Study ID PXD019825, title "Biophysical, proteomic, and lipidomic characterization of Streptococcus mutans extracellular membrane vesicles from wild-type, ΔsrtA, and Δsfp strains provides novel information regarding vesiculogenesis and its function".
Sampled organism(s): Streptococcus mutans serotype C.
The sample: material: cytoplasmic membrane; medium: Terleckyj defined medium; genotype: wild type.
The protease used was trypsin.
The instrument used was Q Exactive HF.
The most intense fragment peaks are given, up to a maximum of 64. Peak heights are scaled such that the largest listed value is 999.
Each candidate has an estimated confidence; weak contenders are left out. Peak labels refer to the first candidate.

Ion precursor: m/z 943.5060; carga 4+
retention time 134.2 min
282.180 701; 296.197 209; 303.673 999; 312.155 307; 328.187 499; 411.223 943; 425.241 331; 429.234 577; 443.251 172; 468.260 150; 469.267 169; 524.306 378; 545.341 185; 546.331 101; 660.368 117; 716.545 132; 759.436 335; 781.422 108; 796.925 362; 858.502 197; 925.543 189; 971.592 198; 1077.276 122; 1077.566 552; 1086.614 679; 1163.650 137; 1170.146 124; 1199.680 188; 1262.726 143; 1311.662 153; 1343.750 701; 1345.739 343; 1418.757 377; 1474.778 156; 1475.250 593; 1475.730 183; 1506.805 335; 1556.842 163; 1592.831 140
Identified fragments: {"545.341": "y4", "660.368": "y5", "759.436": "y6", "858.502": "y7", "971.592": "y8", "1086.614": "y9", "1343.750": "y12", "1506.805": "y13", "328.187": "b3", "429.234": "b4", "411.223": "b4-H2O", "524.306": "b5-H2O", "282.180": "internal PLA", "443.251": "internal EVTI"}
Best hit: VEVTIPLAPVTLRAEDVSQDMYGSIDLVVDKIER
P(correct): 90%
Modifications: none
Formula: C166H276N42O55S
Calculated monoisotopic mass: 3769.9812 Da
Mass error: +3.6 ppm
Intensity explained: 48%
Backbone bonds with an ion: 10 of 33
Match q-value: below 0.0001
Order taken from the database: V1-V3, I5-M21, G23-I25, K31-R34